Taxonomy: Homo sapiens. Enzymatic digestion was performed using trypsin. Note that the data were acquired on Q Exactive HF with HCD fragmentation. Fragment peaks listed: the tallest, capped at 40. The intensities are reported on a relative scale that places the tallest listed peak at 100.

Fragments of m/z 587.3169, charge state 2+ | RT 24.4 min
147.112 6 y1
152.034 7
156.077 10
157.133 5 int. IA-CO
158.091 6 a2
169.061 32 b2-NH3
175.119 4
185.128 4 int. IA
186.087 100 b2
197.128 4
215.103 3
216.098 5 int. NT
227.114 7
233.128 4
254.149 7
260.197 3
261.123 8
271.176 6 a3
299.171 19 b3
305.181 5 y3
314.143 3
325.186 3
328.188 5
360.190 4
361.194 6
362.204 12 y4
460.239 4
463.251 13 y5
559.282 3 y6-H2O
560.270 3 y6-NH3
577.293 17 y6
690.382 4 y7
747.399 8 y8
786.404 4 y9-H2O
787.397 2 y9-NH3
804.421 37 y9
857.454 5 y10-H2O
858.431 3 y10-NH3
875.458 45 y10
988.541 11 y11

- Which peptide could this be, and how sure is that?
  GQIAGGINTGSAK (99%)

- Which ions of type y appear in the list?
  y1, y3, y4, y5, y6, y7, y8, y9, y10 and y11.

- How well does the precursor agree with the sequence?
  The calculated m/z is 587.3148, so the error is +3.7 ppm.

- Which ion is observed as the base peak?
  m/z 186.087 corresponds to b2, i.e. the first 2 residues (GQ), charge 1+.